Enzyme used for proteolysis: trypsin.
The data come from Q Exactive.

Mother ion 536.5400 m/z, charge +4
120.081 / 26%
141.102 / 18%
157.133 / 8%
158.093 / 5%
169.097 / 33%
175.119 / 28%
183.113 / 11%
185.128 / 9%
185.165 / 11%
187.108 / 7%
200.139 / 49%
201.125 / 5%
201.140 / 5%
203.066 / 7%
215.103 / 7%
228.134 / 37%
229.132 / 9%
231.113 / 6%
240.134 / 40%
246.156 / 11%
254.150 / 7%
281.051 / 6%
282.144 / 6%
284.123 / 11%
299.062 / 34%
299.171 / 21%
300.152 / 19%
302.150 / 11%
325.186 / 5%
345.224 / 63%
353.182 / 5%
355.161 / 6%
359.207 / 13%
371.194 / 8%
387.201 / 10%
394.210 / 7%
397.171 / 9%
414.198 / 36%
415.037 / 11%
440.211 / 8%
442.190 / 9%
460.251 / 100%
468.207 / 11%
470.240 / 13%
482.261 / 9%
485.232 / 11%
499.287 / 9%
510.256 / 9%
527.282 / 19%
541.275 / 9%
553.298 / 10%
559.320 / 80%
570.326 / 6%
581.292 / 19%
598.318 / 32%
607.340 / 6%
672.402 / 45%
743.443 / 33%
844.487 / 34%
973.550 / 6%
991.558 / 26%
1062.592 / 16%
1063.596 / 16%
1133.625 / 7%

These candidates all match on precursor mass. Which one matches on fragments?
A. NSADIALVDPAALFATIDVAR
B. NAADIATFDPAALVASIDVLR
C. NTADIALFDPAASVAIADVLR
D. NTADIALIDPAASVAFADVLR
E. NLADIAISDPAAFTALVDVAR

E, namely NLADIAISDPAAFTALVDVAR. Per candidate, the matched b and y ions number 4 for A, 2 for B, 1 for C, 1 for D and 16 for E.

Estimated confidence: confident
Identified fragments: {"imm. F": 120.081, "int PA-28": 141.102, "int LA-28": 157.133, "y1-17": 158.093, "int PA": 169.097, "y1": 175.119, "int IS-18": 183.113, "int LA": 185.128, "int VD-28": 187.108, "a2": 200.139, "int IS": 201.125, "a2 M+1": 201.140, "int SD": 203.066, "int VD": 215.103, "b2": 228.134, "y2-17": 229.132, "int PAA": 240.134, "y2": 246.156, "b3-17": 282.144, "int DPA": 284.123, "b3": 299.171, "int LAD": 300.152, "y3": 345.224, "int DPAA": 355.161, "int ADIA": 371.194, "int PAAF": 387.201, "b4-17": 397.171, "b4": 414.198, "y4": 460.251, "a5": 499.287, "b5-17": 510.256, "b5": 527.282, "y5": 559.320, "a6": 570.326, "b6-17": 581.292, "b6": 598.318, "y6": 672.402, "y7": 743.443, "y8": 844.487, "y9-18": 973.550, "y9": 991.558, "y10": 1062.592, "y10 M+1": 1063.596, "y11": 1133.625}